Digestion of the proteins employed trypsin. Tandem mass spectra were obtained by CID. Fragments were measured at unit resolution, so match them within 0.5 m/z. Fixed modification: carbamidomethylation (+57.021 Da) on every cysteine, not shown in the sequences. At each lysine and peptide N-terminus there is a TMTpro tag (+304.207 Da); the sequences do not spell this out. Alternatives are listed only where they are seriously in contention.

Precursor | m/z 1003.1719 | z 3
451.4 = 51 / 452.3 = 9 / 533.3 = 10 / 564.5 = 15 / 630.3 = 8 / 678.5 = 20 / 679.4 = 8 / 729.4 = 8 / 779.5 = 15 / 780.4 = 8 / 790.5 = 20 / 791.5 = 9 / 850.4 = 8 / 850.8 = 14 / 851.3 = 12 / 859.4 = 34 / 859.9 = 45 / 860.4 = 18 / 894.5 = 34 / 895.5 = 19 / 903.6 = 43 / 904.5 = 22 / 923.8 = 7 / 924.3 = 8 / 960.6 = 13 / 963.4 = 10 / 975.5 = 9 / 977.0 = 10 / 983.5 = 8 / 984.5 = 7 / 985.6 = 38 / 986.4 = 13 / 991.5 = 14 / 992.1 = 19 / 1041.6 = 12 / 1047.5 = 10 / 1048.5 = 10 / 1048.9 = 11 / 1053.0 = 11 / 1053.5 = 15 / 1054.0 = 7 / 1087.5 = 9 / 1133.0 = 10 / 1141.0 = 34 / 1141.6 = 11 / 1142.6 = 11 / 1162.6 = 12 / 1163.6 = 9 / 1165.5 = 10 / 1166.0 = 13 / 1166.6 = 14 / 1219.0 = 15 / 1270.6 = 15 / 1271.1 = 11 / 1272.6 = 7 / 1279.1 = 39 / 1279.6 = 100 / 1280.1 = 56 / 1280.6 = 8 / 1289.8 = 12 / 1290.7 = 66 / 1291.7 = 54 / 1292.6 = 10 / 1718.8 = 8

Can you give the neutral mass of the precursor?
The expression (m/z − 1.00728) × 3 evaluates to 3006.494 Da.

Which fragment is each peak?
451.4: y1, 452.3: y1 isotope, 533.3: b2, 564.5: y2, 678.5: y3, 679.4: y3 isotope, 779.5: y4, 780.4: y4 isotope, 790.5: b5, 791.5: b5 isotope, 859.4: y12^2, 894.5: y5, 895.5: y5 isotope, 903.6: b6, 904.5: b6 isotope, 923.8: y13^2, 960.6: b7, 1041.6: y6, 1047.5: b8, 1053.5: y16^2, 1142.6: y7, 1162.6: b9, 1163.6: b9 isotope, 1165.5: b19^2, 1279.6: b21^2, 1289.8: y8, 1290.7: b10, 1291.7: b10 isotope, 1718.8: b14

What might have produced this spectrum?
EVSGLLGSDQPDSEM(+15.99)TFDTNIK
Estimated confidence: very high, 99%

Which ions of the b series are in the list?
b2, b5, b6, b7, b8, b9, b10, b14, b19 and b21.

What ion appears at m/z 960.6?
The ion observed at m/z 960.6 is b7. It represents the first 7 residues (EVSGLLG), charge 1+.

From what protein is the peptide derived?
Protein associated with UVRAG as autophagy enhancer (RUBCNL, Q9H714), residues 240 to 261.